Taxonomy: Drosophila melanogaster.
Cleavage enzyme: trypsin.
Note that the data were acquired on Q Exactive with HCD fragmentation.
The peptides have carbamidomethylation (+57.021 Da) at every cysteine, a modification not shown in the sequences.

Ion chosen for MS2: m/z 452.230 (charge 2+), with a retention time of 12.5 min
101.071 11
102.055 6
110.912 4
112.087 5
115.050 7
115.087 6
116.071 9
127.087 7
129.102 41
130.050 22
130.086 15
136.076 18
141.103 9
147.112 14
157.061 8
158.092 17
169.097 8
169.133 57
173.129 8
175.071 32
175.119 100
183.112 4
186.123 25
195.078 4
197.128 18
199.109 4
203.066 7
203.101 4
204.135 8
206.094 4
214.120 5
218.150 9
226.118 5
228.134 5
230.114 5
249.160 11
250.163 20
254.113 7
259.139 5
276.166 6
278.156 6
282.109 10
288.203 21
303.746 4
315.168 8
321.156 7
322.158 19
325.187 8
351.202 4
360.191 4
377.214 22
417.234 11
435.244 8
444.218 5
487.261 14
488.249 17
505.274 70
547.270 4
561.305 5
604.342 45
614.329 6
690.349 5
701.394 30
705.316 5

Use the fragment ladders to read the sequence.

The precursor m/z of 452.230 at charge 2+ translates to a neutral mass of 902.445 Da.

y series | from C-terminus | start H2O + H+ (19.018):
y1 175.119: +156.101 = R
y2 276.166: +101.047 = T
y3 377.214: +101.048 = T
y4 505.274: +128.060 = Q
y5 604.342: +99.068 = V
y6 701.394: +97.052 = P
Remainder from the last y ion to MH+: 202.06 = possibly A + M, or D + S

From these steps alone: [202.06]PVQTTR.

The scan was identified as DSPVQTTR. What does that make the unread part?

202.06 Da is DS, whose residues add up to 202.059.
The whole peptide comes to 902.446 Da, against 902.445 measured.

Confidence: 99%
Peak assignments: 175.119 -> y1, 276.166 -> y2, 377.214 -> y3, 505.274 -> y4, 604.342 -> y5, 701.394 -> y6, 351.202 -> y6^2, 203.066 -> b2, 158.092 -> y1-NH3, 259.139 -> y2-NH3, 360.191 -> y3-NH3, 487.261 -> y4-H2O, 488.249 -> y4-NH3, 282.109 -> b3-H2O, 175.071 -> a2, 169.133 -> int. PV-CO, 197.128 -> int. PV, 203.101 -> int. TT, 228.134 -> int. VQ, 230.114 -> int. QT, 325.187 -> int. PVQ, 101.071 -> imm. Q, 112.087 -> imm. R-NH3